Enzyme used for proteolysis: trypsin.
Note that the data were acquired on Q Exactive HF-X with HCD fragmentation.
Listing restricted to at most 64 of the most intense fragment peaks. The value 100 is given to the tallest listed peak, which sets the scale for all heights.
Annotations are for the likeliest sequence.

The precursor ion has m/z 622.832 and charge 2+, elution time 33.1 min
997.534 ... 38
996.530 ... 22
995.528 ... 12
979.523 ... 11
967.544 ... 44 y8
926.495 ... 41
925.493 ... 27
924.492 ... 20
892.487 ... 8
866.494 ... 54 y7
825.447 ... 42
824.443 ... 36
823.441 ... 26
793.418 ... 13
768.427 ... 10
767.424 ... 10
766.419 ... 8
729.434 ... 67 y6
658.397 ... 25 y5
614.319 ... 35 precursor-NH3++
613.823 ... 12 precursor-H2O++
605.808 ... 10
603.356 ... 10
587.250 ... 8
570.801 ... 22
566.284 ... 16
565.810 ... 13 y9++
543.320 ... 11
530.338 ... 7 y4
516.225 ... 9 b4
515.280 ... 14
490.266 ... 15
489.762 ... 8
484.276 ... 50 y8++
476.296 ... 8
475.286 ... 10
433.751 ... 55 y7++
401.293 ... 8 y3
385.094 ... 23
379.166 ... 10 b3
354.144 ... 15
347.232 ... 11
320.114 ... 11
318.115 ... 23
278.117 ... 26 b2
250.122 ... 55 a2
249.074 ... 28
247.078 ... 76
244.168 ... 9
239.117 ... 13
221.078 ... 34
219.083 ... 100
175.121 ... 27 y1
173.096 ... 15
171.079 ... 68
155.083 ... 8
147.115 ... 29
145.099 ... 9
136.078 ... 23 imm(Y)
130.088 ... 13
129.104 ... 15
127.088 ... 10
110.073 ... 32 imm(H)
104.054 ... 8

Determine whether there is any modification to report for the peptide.
The answer is no.

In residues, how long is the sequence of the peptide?
10 residues in total.

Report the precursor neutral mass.
1243.649 Da [(m/z − 1.00728) × 2].

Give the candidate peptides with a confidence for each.
#1 NYTHAQELIR, probability 99%
Likely interfering peptide: DMATGYQQTVK [z=2] - y1 147.115, b2 247.078, b3 318.115, y3 347.232, y5 603.356, y6 766.419, y7 823.441, y8 924.492, y9 995.528